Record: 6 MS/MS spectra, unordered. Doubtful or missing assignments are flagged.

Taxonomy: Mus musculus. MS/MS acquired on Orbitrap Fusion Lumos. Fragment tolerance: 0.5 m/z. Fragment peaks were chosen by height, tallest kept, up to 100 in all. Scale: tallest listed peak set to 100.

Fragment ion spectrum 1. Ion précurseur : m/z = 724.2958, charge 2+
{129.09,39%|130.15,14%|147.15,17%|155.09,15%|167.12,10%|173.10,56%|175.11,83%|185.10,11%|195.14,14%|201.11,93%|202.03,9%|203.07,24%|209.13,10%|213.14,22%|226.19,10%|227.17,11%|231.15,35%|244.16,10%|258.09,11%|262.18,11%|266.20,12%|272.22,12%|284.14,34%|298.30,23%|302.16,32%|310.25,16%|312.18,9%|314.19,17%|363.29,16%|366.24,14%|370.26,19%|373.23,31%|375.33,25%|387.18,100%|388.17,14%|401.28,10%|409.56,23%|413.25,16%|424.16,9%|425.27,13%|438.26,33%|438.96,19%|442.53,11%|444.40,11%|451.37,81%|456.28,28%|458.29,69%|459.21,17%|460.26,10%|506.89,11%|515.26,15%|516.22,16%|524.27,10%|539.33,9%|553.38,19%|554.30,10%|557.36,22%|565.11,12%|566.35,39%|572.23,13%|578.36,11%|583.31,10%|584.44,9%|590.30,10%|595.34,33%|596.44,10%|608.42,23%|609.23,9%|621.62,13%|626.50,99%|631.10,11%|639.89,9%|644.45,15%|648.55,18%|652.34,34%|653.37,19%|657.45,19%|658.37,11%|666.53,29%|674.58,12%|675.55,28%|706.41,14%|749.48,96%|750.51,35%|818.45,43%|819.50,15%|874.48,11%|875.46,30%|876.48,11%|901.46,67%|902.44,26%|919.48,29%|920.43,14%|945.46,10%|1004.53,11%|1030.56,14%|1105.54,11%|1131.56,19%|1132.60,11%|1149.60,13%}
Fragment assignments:
m/z 175.11: y1
m/z 387.18: y3
m/z 458.29: y4
m/z 595.34: y5
m/z 652.34: y6
m/z 749.48: y7
m/z 375.33: y7²⁺
m/z 201.11: b2
m/z 302.16: b3
m/z 818.45: y8-H3PO4
m/z 919.48: y9-H3PO4
m/z 1149.60: y11-H3PO4
m/z 284.14: b3-H2O
m/z 413.25: b4-H2O
m/z 173.10: a2
m/z 675.55: precursor-H3PO4²⁺
m/z 388.17: y3 M+1
m/z 459.21: y4 M+1
m/z 596.44: y5 M+1
m/z 653.37: y6 M+1
m/z 750.51: y7 M+1
m/z 819.50: y8-H3PO4 M+1
m/z 920.43: y9-H3PO4 M+1
Peptide call: AETETS(+79.97)PGHAPDR (98%)
Monoisotopic mass: 1446.5777 Da | Share of listed intensity explained: 39% | Protein: Transmembrane protein 51 (Tmem51, Q99LG1) | Organism: Mus musculus

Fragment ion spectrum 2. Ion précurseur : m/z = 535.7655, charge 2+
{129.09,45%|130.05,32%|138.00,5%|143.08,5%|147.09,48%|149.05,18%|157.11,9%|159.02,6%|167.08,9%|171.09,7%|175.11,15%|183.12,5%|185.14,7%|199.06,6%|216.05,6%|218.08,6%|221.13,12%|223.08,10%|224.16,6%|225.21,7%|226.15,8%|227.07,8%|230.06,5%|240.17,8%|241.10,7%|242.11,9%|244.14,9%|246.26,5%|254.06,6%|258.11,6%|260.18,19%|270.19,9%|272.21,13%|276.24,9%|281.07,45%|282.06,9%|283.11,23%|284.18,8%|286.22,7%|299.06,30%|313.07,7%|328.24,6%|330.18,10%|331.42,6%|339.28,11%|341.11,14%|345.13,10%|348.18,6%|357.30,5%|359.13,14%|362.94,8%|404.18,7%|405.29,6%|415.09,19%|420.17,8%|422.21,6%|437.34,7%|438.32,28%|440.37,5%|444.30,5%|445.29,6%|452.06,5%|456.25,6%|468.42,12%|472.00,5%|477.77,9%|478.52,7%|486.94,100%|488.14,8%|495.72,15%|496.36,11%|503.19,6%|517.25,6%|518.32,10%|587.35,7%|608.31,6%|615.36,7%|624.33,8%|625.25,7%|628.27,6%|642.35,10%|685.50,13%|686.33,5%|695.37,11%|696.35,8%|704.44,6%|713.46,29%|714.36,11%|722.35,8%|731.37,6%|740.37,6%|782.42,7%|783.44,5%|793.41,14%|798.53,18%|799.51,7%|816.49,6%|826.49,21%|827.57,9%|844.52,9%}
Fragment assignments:
m/z 147.09: y1
m/z 260.18: y2
m/z 270.19: b2
m/z 437.34: b3
m/z 740.37: b6
m/z 816.49: y8-H3PO4
m/z 339.28: b3-H3PO4
m/z 420.17: b3-NH3
m/z 642.35: b6-H3PO4
m/z 722.35: b6-H2O
m/z 713.46: b7-H3PO4
m/z 793.41: b7-H2O
m/z 826.49: b8-H3PO4
m/z 129.09: a1
m/z 242.11: a2 or y2-H2O
m/z 486.94: precursor-H3PO4²⁺
m/z 714.36: b7-H3PO4 M+1
m/z 827.57: b8-H3PO4 M+1
Peptide call: RLS(+79.97)ESSALK (50%); RLSES(+79.97)SALK (25%); RLSESS(+79.97)ALK (20%)
Protein: ATPase WRNIP1 (Wrnip1, Q91XU0) | Organism: Mus musculus

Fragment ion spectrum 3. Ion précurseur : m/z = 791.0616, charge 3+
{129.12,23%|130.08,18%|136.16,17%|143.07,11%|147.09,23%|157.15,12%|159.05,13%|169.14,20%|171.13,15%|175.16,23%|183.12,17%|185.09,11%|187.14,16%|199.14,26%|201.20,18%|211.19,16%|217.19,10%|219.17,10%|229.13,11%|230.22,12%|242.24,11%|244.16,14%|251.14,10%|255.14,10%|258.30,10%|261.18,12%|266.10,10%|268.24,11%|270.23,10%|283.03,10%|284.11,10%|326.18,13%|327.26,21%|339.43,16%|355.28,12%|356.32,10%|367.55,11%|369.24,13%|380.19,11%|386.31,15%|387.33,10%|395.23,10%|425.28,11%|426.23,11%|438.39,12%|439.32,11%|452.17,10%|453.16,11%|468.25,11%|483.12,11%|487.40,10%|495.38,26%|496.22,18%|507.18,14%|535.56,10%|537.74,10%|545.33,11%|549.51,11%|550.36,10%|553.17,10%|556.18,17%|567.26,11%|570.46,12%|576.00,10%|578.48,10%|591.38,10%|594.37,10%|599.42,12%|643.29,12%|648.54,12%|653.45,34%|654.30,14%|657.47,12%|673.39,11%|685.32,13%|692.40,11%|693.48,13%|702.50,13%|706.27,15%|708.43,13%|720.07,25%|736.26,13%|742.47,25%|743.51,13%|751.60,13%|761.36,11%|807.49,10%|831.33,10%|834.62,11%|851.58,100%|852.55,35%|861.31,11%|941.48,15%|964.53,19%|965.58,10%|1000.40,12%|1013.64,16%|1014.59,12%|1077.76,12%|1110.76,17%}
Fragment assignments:
m/z 175.16: y1
m/z 386.31: y4
m/z 556.18: y6
m/z 653.45: y7
m/z 851.58: y9
m/z 964.53: y10
m/z 1077.76: y11
m/z 159.05: b2
m/z 545.33: b6
m/z 673.39: b8
m/z 244.16: a3
m/z 369.24: b4-H2O or y4-NH3
m/z 654.30: y7 M+1
m/z 852.55: y9 M+1
m/z 965.58: y10 M+1
Peptide call: ASLDSAGASGNS(+79.97)PVLLPTPAVGGPR (75%); ASLDSAGAS(+79.97)GNSPVLLPTPAVGGPR (20%)
Protein: Rhotekin (Rtkn, Q8C6B2) | Organism: Mus musculus

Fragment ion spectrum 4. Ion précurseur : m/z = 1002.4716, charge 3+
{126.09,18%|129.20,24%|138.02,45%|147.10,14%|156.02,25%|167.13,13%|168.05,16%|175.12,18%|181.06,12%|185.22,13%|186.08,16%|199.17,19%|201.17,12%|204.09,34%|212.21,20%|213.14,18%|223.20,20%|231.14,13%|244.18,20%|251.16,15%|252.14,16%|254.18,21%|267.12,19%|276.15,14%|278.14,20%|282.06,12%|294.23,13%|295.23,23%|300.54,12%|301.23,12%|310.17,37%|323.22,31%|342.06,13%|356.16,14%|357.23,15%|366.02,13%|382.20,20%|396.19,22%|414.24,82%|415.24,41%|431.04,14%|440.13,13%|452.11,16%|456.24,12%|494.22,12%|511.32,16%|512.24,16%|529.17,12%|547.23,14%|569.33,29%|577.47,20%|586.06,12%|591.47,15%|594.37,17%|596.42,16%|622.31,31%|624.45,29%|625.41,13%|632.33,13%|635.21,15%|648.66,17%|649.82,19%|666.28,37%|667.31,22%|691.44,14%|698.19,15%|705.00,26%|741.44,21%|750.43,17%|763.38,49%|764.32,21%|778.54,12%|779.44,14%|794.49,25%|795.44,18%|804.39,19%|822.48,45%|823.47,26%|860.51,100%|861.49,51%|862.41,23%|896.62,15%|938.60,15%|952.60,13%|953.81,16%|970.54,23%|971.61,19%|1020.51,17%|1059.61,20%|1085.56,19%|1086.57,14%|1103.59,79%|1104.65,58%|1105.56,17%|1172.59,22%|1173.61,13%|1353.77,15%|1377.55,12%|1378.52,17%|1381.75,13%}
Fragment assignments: -
Peptide call: no confident match

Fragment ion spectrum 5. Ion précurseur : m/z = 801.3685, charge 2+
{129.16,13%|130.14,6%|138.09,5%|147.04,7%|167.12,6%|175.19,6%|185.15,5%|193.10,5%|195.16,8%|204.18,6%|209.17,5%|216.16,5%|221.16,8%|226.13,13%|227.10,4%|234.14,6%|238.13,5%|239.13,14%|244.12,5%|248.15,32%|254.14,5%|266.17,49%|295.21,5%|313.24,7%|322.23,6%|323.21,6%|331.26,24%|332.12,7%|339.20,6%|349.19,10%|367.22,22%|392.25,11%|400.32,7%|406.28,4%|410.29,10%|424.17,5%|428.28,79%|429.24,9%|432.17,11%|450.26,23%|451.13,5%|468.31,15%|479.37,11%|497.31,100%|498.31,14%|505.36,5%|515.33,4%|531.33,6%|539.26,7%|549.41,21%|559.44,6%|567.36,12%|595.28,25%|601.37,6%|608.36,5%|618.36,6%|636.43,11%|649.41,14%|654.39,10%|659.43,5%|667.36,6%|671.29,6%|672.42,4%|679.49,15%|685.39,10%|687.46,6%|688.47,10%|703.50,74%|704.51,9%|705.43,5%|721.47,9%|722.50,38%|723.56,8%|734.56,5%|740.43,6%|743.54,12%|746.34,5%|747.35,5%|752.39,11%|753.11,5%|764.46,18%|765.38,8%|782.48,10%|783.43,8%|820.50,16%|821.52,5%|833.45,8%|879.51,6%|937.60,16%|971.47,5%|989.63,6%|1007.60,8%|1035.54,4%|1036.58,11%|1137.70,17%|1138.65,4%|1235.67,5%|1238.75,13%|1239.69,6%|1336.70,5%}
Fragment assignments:
m/z 147.04: y1
m/z 234.14: y2
m/z 331.26: y3
m/z 498.31: y4
m/z 595.28: y5
m/z 820.50: y7
m/z 1035.54: y9
m/z 1235.67: y11
m/z 618.36: y11²⁺
m/z 1336.70: y12
m/z 129.16: b2
m/z 266.17: b3
m/z 367.22: b4
m/z 468.31: b5
m/z 567.36: b6
m/z 654.39: b7
m/z 782.48: b8
m/z 879.51: b9
m/z 1007.60: b10
m/z 216.16: y2-H2O
m/z 313.24: y3-H2O
m/z 400.32: y4-H3PO4
m/z 497.31: y5-H3PO4
m/z 722.50: y7-H3PO4
m/z 937.60: y9-H3PO4
m/z 1036.58: y10-H3PO4
m/z 1137.70: y11-H3PO4
m/z 1238.75: y12-H3PO4
m/z 688.47: y13-H3PO4²⁺
m/z 248.15: b3-H2O
m/z 349.19: b4-H2O
m/z 450.26: b5-H2O
m/z 549.41: b6-H2O
m/z 764.46: b8-H2O
m/z 989.63: b10-H2O
m/z 679.49: b14-H3PO4²⁺
m/z 238.13: a3
m/z 339.20: a4
m/z 752.39: precursor-H3PO4²⁺
m/z 451.13: b5-H2O M+1
m/z 723.56: y7-H3PO4 M+1
m/z 821.52: y7 M+1
m/z 1138.65: y11-H3PO4 M+1
m/z 1239.69: y12-H3PO4 M+1
Peptide call: GAHTTVSQPQPS(+79.97)PSK (75%); GAHTTVSQPQPSPS(+79.97)K (25%)
Protein: NCK-interacting protein with SH3 domain (Nckipsd, Q9ESJ4) | Organism: Mus musculus

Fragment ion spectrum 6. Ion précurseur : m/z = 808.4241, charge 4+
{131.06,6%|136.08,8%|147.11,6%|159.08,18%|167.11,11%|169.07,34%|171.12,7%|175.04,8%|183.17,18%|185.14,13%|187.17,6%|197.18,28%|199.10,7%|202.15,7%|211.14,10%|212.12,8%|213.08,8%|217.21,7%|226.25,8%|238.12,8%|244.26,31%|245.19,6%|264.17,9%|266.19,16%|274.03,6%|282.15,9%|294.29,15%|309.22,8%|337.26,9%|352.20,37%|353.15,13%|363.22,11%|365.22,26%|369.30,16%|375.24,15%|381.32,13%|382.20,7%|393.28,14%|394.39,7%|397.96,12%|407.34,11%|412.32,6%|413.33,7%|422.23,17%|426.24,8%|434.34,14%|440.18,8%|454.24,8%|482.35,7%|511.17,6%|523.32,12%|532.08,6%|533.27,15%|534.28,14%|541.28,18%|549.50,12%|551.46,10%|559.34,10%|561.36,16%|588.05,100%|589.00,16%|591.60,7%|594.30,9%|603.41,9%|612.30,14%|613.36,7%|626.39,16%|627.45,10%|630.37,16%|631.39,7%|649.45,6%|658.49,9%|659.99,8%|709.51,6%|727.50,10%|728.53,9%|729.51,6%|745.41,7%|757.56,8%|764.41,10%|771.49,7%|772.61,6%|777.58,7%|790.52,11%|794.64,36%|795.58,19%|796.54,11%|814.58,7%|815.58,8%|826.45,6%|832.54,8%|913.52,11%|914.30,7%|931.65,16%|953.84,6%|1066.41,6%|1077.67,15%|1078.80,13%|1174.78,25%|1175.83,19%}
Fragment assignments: -
Peptide call: unassigned